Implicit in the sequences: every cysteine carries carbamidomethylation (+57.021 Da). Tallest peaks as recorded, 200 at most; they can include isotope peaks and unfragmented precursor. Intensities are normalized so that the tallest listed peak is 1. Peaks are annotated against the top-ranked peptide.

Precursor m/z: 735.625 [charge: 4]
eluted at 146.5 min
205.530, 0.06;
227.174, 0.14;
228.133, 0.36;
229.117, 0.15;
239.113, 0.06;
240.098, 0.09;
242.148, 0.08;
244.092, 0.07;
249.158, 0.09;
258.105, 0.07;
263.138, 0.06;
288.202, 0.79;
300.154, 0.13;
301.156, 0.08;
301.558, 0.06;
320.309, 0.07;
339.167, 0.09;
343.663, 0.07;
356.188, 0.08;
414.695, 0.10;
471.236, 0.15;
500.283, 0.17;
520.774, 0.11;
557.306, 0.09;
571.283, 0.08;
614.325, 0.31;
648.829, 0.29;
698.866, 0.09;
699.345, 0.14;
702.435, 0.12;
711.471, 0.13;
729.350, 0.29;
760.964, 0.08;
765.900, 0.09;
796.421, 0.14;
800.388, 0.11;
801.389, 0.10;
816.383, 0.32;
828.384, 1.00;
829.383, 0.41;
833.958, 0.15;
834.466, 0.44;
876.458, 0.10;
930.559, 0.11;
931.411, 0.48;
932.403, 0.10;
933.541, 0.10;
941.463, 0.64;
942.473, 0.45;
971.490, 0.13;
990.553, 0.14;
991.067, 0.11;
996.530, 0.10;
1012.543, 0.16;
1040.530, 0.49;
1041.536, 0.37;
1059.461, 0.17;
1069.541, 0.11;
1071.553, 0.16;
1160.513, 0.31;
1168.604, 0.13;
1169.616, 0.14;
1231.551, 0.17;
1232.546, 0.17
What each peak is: y2 +LR at 288.202, y4 +PD at 500.283, y5 +N at 614.325, y6 +D at 729.350, y7 +S at 816.383, y8 +D at 931.411, y9 +Q at 1059.461, y10 +T at 1160.513, y11 +A at 1231.551, b5 at 571.283, b6 +Q at 699.345, b7 +E at 828.384, b7^2+ at 414.695, b8 +L at 941.463, b8^2+ at 471.236, b9 +V at 1040.530, b9^2+ at 520.774, b10 +Q at 1168.604, b11^2+ +Q at 648.829, b18-NH3^2+ at 996.530, a7 at 800.388, a9 at 1012.543, VQ internal at 228.133, DL internal at 229.117, QD internal at 244.092, a7 isotope at 801.389, b7 isotope at 829.383, b8 isotope at 942.473, b9 isotope at 1041.536, b10 isotope at 1169.616, y11 isotope at 1232.546
Peptide: RPTDTQELVQQVLSLATQDSDNPDLR - firm
Mods: none; Elemental formula: C122H203N37O47; Theoretical neutral mass: 2938.4632 Da; Intensity explained: 71%; Bonds covered: 16 of 25; Source protein: AP complex subunit beta (MEDL_9246, A0A8S3QFL2); Position in protein: 496-521; Species: Mytilus edulis; Order not fixed by the main ion series: R1-T5, V12-L15, P23-D24, L25-R26

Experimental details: Organism: Mytilus edulis. The sample: material: digestive gland mitochondria; extract: phosphoprotein enrichment; treatment: hypoxia-reoxygenation (10 min anoxia, 15 min reoxygenation). Protease: trypsin. The instrument used was Q Exactive.